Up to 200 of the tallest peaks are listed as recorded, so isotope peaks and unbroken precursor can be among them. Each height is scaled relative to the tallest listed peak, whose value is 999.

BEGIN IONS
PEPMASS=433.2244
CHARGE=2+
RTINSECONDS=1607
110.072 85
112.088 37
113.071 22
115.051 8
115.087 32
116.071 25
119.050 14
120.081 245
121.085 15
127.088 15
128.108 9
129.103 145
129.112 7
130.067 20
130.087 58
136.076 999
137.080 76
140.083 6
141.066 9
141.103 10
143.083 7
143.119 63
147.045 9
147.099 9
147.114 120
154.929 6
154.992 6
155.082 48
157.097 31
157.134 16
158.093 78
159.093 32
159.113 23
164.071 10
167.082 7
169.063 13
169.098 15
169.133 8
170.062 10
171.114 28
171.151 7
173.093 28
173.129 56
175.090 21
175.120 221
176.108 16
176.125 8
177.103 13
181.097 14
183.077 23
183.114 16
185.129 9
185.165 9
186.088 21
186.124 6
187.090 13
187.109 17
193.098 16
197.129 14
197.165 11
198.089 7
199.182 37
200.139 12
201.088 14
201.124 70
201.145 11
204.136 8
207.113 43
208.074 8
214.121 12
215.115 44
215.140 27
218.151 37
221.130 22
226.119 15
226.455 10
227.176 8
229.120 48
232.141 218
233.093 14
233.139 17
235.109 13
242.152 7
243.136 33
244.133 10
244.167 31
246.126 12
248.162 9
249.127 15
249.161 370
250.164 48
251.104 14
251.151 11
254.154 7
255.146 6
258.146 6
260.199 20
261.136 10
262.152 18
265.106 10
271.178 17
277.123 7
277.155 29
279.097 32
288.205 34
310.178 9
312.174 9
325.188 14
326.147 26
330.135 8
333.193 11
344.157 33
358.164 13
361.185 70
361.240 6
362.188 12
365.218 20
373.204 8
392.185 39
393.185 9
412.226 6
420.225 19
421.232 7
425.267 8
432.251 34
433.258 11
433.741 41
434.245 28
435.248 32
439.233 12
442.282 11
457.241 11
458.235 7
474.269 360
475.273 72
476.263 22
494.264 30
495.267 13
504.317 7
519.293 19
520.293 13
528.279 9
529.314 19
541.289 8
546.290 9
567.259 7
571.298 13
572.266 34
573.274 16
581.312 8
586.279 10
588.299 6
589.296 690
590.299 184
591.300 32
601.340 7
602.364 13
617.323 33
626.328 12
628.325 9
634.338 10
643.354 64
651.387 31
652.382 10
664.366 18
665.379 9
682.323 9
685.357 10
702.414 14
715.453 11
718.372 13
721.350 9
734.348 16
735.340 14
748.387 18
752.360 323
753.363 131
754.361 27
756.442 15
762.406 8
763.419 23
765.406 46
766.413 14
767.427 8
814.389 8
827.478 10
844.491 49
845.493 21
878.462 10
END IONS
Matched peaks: 112.088 -> immonium R-NH3 | 136.076 -> immonium Y | 137.080 -> immonium Y iso1 | 158.093 -> y1-NH3 | 175.120 -> y1 | 176.125 -> y1 iso1 | 201.124 -> int DL-CO | 215.115 -> y2-NH3 | 215.140 -> int LE-CO | 229.120 -> int DL | 232.141 -> y2 | 243.136 -> int LE | 249.161 -> a2 | 250.164 -> a2 iso1 | 251.104 -> int YD-CO | 277.155 -> b2 | 279.097 -> int YD | 344.157 -> y3-NH3 | 358.164 -> int DLE | 361.185 -> y3 | 362.188 -> y3 iso1 | 392.185 -> b3 | 393.185 -> b3 iso1 | 457.241 -> y4-NH3 | 474.269 -> y4 | 475.273 -> y4 iso1 | 572.266 -> y5-NH3 | 573.274 -> y5-NH3 iso1 | 589.296 -> y5 | 590.299 -> y5 iso1 | 591.300 -> y5 iso2 | 734.348 -> y6-H2O | 735.340 -> y6-NH3 | 752.360 -> y6 | 753.363 -> y6 iso1 | 754.361 -> y6 iso2
Top candidate: LYDLEGR
Probability correct: 0.70
Lower-ranked matches: LYDIEGR (prob. 0.30)
Leucine and isoleucine cannot be told apart here.
Precursor neutral mass: 864.434 Da

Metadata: For digestion, trypsin was used. Peptides were fragmented with HCD.